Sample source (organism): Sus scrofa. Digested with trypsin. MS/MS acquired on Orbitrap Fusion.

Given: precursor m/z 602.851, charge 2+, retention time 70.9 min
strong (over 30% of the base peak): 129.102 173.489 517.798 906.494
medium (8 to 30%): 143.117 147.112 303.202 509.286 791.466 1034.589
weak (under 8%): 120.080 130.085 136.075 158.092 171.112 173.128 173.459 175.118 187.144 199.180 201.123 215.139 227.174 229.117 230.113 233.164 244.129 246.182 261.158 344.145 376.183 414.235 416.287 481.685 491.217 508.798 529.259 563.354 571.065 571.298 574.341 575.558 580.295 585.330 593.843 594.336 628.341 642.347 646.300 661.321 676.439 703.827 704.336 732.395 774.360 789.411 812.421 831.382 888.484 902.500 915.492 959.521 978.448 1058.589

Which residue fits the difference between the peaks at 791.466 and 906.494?
The gap is 115.028, which matches aspartate (D), residue mass 115.027.

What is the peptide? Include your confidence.
* GLKDDLFLGVK - confident, 99%

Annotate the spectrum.
120.080 imm F; 129.102 y1-H2O; 130.085 y1-NH3; 143.117 a2; 147.112 y1; 171.112 b2; 201.123 int. DL-CO; 229.117 int. DL; 233.164 int. LF-CO; 244.129 int. KD; 246.182 y2; 261.158 int. LF; 303.202 y3; 344.145 int. DDL; 414.235 b4; 416.287 y4; 491.217 int. DDLF; 508.798 y9-H2O^2; 509.286 y9-NH3^2; 517.798 y9^2; 529.259 b5; 563.354 y5; 574.341 y10^2; 593.843 precursor-H2O^2; 594.336 precursor-NH3^2; 642.347 b6; 676.439 y6; 789.411 b7; 791.466 y7; 888.484 y8-H2O; 902.500 b8; 906.494 y8; 959.521 b9; 1034.589 y9; 1058.589 b10

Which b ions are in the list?
b2, b4, b5, b6, b7, b8, b9 and b10.

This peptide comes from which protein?
[histone H3]-lysine(4) N-trimethyltransferase (A0A8D0IWG3), residues 331 to 341; number of other genes with the same peptide: 13.